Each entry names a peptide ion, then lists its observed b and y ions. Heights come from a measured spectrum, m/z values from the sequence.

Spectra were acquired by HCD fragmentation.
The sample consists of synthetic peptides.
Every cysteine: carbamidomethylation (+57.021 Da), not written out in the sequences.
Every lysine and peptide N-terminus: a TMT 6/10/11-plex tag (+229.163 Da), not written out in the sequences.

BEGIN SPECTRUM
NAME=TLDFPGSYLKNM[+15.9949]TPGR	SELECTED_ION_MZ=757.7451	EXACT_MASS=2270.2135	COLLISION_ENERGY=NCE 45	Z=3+
175.119=250 (y(1))
232.140=20 (y(2))
329.193=480 (y(3))
331.218=260 (b(1))
430.241=70 (y(4))
444.302=130 (b(2))
559.329=1000 (b(3))
706.397=260 (b(4))
790.958=30 (b(10)^2)
803.450=30 (b(5))
847.980=20 (b(11)^2)
860.472=60 (b(6))
947.504=70 (b(7))
1110.567=40 (b(8))
1223.651=30 (b(9))
END SPECTRUM

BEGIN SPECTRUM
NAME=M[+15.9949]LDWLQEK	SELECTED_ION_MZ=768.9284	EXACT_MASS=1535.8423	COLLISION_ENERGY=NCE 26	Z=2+
376.276=320 (y(1))
377.206=200 (b(1))
490.290=90 (b(2))
505.318=150 (y(2))
605.317=640 (b(3))
633.377=270 (y(3))
746.461=240 (y(4))
791.396=120 (b(4))
904.480=120 (b(5))
932.540=1000 (y(5))
1032.539=70 (b(6))
1047.567=170 (y(6))
1160.651=220 (y(7))
1161.581=200 (b(7))
END SPECTRUM

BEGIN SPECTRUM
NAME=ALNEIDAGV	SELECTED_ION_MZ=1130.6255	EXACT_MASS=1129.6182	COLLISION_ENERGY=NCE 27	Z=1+
301.207=140 (b(1))
414.291=200 (b(2))
474.256=10 (y(5))
528.334=160 (b(3))
657.377=510 (b(4))
770.461=500 (b(5))
830.425=20 (y(8))
885.488=1000 (b(6))
956.525=510 (b(7))
1013.547=220 (b(8))
END SPECTRUM

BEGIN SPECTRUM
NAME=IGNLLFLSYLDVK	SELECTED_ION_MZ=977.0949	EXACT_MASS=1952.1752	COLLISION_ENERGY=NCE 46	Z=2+
343.254=310 (b(1))
376.276=330 (y(1))
400.276=300 (b(2))
475.344=450 (y(2))
514.319=1000 (b(3))
590.371=90 (y(3))
627.403=540 (b(4))
703.455=40 (y(4))
740.487=430 (b(5))
866.518=20 (y(5))
887.555=180 (b(6))
953.551=30 (y(6))
1000.639=40 (b(7))
1066.635=20 (y(7))
1087.671=10 (b(8))
END SPECTRUM

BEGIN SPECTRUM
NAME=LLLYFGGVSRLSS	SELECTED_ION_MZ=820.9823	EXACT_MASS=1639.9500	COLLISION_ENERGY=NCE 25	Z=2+
343.254=660 (b(1))
456.338=590 (b(2))
549.299=110 (y(5))
569.422=720 (b(3))
668.403=500 (b(10)^2)
724.945=440 (b(11)^2)
732.486=420 (b(4))
762.410=450 (y(8))
768.461=1000 (b(12)^2)
879.554=240 (b(5))
909.479=380 (y(9))
936.576=110 (b(6))
993.597=110 (b(7))
1072.542=500 (y(10))
1092.666=140 (b(8))
1185.626=350 (y(11))
END SPECTRUM

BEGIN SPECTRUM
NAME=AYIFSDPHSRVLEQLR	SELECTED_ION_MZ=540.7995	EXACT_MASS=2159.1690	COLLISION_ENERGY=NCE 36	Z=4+
175.119=110 (y(1))
288.203=10 (y(2))
301.207=140 (b(1))
379.888=90 (y(9)^3)
412.239=130 (y(10)^3)
416.262=50 (y(3))
464.271=510 (b(2))
500.799=190 (y(8)^2)
545.304=30 (y(4))
566.309=20 (y(14)^3)
569.328=360 (y(9)^2)
577.355=500 (b(3))
617.854=1000 (y(10)^2)
658.388=30 (y(5))
675.368=30 (y(11)^2)
718.884=130 (y(12)^2)
724.423=100 (b(4))
757.457=40 (y(6))
792.418=80 (y(13)^2)
811.455=20 (b(5))
926.482=200 (b(6))
END SPECTRUM